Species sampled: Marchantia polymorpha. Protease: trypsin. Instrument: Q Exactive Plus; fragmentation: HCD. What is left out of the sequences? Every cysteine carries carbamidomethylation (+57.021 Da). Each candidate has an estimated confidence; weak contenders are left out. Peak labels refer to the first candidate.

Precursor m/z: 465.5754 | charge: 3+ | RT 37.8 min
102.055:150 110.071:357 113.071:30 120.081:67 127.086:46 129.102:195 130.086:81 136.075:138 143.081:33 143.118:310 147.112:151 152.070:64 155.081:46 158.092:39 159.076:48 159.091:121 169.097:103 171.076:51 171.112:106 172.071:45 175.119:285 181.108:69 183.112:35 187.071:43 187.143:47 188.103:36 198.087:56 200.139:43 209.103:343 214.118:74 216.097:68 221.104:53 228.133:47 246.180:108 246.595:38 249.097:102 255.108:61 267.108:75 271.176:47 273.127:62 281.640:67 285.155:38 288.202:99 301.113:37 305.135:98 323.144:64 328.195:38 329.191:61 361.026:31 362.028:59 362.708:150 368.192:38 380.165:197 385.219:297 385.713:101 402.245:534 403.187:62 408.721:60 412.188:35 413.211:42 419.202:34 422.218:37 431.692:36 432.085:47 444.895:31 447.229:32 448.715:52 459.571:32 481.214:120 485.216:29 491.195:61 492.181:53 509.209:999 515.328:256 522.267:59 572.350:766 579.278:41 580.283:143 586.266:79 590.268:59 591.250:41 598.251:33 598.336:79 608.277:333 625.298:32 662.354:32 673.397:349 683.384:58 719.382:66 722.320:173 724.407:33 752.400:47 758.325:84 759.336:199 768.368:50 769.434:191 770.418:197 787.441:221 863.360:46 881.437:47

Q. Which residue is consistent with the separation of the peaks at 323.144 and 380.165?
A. The spacing comes out at 57.021. That corresponds to glycine (G), residue mass 57.021.

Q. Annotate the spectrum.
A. 175.119 = y1 +R, 288.202 = y2 +I, 402.245 = y3 +N, 515.328 = y4 +I, 572.350 = y5 +G, 673.397 = y6 +T, 787.441 = y7 +N, 209.103 = b2 +HA, 323.144 = b3 +N, 380.165 = b4 +G, 509.209 = b5 +E, 255.108 = b5 2+, 608.277 = b6 +V, 722.320 = b7 +N, 412.188 = b8 2+ +T, 158.092 = y1-NH3, 271.176 = y2-NH3, 385.219 = y3-NH3, 328.195 = y6-H2O 2+, 769.434 = y7-H2O, 770.418 = y7-NH3, 385.713 = y7-NH3 2+, 305.135 = b3-H2O, 491.195 = b5-H2O, 492.181 = b5-NH3, 246.595 = b5-NH3 2+, 590.268 = b6-H2O, 591.250 = b6-NH3, 863.360 = b9-NH3, 431.692 = b9-H2O 2+, 181.108 = a2, 481.214 = a5, 580.283 = a6, 459.571 = precursor-H2O 3+, 143.118 = int GI-CO, 159.076 = int TG, 171.112 = int GI, 172.071 = int NG, 187.071 = int GE, 188.103 = int NT-CO, 198.087 = int NT-H2O, 200.139 = int IN-CO, 214.118 = int VN, 216.097 = int NT, 228.133 = int IN, 285.155 = int GIN, 301.113 = int NGE, 102.055 = imm(E), 110.071 = imm(H)

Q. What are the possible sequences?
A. HANGEVNTGINIR [0.99]

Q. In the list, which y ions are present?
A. y1, y2, y3, y4, y5, y6 and y7.

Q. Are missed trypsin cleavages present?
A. None.